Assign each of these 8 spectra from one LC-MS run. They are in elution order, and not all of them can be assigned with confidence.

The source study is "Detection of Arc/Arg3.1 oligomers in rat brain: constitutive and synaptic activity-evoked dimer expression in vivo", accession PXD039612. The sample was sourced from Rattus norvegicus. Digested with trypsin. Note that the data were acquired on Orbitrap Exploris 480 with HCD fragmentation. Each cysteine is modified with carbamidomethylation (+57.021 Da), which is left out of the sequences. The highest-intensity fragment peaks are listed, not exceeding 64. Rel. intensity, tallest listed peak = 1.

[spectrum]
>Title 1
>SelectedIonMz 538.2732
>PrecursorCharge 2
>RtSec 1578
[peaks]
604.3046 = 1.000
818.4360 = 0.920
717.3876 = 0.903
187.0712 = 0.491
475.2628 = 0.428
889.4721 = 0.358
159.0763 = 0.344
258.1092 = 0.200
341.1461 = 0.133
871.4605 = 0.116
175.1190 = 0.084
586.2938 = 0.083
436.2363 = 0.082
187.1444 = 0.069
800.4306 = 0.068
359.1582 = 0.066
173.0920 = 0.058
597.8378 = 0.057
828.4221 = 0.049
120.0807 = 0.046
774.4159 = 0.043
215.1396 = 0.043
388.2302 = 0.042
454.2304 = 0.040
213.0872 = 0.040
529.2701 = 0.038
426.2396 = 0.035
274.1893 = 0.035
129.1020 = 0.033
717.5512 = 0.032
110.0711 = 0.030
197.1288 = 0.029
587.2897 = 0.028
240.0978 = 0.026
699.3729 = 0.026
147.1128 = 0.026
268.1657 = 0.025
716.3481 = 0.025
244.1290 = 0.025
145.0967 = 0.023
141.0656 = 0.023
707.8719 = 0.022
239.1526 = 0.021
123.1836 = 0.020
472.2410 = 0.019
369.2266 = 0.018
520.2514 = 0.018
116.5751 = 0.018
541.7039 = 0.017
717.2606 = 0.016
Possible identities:
1. DAATLESNVR [very strong, 99%]
Fragment ions: y1 = 175.1190 | y2 = 274.1893 | y3 = 388.2302 | y4 = 475.2628 | y5 = 604.3046 | y6 = 717.3876 | y7 = 818.4360 | y8 = 889.4721 | b2 = 187.0712 | b3 = 258.1092 | b4 = 359.1582 | b5 = 472.2410 | y5-18 = 586.2938 | y6-18 = 699.3729 | y7-18 = 800.4306 | y8-18 = 871.4605 | y8-18(2+) = 436.2363 | b3-18 = 240.0978 | b4-18 = 341.1461 | b5-18 = 454.2304 | a2 = 159.0763 | parent-18(2+) = 529.2701 | int. AT-28 = 145.0967 | int. AT = 173.0920 | int. TL-28 = 187.1444 | int. TL-18 = 197.1288 | int. TL = 215.1396 | int. AAT = 244.1290

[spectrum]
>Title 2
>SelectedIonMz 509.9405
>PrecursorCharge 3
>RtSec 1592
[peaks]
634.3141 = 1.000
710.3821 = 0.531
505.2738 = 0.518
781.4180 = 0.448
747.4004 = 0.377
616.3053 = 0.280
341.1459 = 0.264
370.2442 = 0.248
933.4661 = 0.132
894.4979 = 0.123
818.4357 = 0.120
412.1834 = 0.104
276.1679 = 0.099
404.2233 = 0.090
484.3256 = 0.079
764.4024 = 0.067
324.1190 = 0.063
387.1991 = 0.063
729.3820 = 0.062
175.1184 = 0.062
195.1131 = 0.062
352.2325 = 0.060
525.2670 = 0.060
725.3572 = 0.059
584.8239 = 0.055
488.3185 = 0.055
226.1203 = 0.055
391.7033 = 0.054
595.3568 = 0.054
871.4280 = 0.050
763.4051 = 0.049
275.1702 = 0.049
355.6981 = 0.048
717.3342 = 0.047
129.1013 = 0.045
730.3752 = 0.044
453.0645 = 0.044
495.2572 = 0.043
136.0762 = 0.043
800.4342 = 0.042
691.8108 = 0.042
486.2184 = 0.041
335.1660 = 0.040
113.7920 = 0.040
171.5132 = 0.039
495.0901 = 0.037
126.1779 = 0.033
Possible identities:
1. KLQPQDALETQTR [very strong, 99%]
Fragment ions: y1 = 175.1184 | y2 = 276.1679 | y3 = 404.2233 | y4 = 505.2738 | y5 = 634.3141 | y6 = 747.4004 | y7 = 818.4357 | y8 = 933.4661 | b3 = 370.2442 | b5 = 595.3568 | b6 = 710.3821 | b6(2+) = 355.6981 | b7 = 781.4180 | b8 = 894.4979 | y3-17 = 387.1991 | y5-18 = 616.3053 | y6-18 = 729.3820 | y6-17 = 730.3752 | y7-18 = 800.4342 | b3-18 = 352.2325 | b7-18 = 763.4051 | b7-17 = 764.4024 | int. QP = 226.1203 | int. PQD = 341.1459 | int. PQDA = 412.1834 | int. PQDAL = 525.2670

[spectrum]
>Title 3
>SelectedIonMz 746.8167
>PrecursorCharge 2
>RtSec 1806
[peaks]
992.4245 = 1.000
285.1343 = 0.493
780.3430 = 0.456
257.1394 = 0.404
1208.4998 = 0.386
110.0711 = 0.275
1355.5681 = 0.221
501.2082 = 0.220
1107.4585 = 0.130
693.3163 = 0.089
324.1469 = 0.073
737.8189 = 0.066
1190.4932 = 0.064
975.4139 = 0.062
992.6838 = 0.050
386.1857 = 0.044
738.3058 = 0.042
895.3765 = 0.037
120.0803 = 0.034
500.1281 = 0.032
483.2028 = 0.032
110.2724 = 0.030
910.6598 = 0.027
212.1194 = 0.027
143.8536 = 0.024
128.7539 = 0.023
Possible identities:
1. HFTDPDSPCFNR [very strong, 99%]
Fragment ions: y5 = 693.3163 | y6 = 780.3430 | y7 = 895.3765 | y8 = 992.4245 | y9 = 1107.4585 | y10 = 1208.4998 | y11 = 1355.5681 | b2 = 285.1343 | b3 = 386.1857 | b4 = 501.2082 | y8-17 = 975.4139 | y10-18 = 1190.4932 | b4-18 = 483.2028 | a2 = 257.1394 | parent-18(2+) = 737.8189 | parent-17(2+) = 738.3058 | imm(H) = 110.0711 | imm(F) = 120.0803

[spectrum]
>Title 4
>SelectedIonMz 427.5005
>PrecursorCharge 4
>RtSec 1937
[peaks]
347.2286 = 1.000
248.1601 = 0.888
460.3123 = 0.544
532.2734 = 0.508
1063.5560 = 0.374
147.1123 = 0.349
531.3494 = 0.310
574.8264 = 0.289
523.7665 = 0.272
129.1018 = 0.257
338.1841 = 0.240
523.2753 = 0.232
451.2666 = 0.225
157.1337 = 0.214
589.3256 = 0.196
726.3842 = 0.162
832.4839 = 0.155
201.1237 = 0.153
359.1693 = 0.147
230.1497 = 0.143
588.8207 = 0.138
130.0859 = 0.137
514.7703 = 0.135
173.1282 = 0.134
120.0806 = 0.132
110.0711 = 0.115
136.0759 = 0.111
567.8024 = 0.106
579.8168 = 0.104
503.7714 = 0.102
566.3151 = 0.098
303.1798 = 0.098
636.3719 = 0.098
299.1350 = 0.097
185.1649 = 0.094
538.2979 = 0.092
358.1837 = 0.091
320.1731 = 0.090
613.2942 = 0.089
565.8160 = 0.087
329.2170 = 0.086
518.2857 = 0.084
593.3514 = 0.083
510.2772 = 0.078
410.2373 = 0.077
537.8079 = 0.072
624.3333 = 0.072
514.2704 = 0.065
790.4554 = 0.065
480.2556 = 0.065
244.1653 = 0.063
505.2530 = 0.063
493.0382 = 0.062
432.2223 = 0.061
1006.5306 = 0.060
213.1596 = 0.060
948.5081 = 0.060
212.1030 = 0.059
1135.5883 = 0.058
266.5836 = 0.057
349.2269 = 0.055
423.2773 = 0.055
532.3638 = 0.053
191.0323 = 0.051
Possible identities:
1. LSHLKPNSEGLAIVTK [very strong, 99%]
Fragment ions: y1 = 147.1123 | y2 = 248.1601 | y3 = 347.2286 | y4 = 460.3123 | y5 = 531.3494 | b2 = 201.1237 | b3 = 338.1841 | b4 = 451.2666 | b7 = 790.4554 | b9 = 1006.5306 | b9(2+) = 503.7714 | b10 = 1063.5560 | b10(2+) = 532.2734 | b11(2+) = 588.8207 | b12(2+) = 624.3333 | y1-18 = 129.1018 | y1-17 = 130.0859 | y2-18 = 230.1497 | y3-18 = 329.2170 | b3-18 = 320.1731 | b10-18(2+) = 523.2753 | b10-17(2+) = 523.7665 | b11-18(2+) = 579.8168 | a2 = 173.1282 | int. IV-28 = 185.1649 | int. PN = 212.1030 | int. IV = 213.1596 | int. PNS = 299.1350 | imm(H) = 110.0711 | b11(2+) 13C = 589.3256

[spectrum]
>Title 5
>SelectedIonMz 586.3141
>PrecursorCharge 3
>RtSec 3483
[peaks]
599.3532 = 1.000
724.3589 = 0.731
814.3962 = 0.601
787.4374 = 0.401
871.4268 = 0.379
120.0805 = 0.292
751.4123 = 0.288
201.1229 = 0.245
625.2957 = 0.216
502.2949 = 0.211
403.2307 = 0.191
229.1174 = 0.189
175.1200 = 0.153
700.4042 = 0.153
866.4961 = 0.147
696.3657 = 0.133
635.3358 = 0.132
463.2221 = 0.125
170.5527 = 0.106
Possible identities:
1. AISHTDVFVSTPVLDR [very strong, 99%]
Fragment ions: y1 = 175.1200 | y3 = 403.2307 | y4 = 502.2949 | y5 = 599.3532 | y6 = 700.4042 | y7 = 787.4374 | b6 = 625.2957 | b7 = 724.3589 | b8 = 871.4268 | a7 = 696.3657 | int. IS = 201.1229 | int. LD = 229.1174 | int. TDVF = 463.2221 | imm(F) = 120.0805

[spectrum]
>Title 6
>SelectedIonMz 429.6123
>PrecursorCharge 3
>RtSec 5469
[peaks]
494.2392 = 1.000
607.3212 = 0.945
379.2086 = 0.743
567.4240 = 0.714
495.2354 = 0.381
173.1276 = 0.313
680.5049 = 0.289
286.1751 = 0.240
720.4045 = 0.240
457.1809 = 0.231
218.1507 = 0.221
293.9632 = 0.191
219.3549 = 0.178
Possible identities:
1. KLLVLLLDGFR [strong, 90%]
Fragment ions: y3 = 379.2086 | y4 = 494.2392 | y5 = 607.3212 | y6 = 720.4045 | b5 = 567.4240 | b6 = 680.5049

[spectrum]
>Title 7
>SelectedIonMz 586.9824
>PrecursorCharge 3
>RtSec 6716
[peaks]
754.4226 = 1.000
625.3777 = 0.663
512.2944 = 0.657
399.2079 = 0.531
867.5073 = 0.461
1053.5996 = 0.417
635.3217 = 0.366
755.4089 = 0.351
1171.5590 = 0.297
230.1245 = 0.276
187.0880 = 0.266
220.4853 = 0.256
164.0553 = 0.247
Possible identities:
1. APGFVYAWLELISHR [very strong, 99%]
Fragment ions: y3 = 399.2079 | y4 = 512.2944 | y5 = 625.3777 | y6 = 754.4226 | y7 = 867.5073 | y8 = 1053.5996 | b6 = 635.3217

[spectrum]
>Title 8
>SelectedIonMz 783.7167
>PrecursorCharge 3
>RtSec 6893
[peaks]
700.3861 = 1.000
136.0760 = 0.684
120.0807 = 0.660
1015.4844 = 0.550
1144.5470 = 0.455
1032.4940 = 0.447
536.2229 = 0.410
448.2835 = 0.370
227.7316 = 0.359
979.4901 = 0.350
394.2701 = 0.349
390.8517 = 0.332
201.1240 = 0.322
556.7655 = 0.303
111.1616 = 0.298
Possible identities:
1. VGEYWWSAILEGEEPIDIDK [weak, 60%]
Fragment ions: y6 = 700.3861 | y9 = 1015.4844 | y10 = 1144.5470 | y17(2+) = 1032.4940 | imm(Y) = 136.0760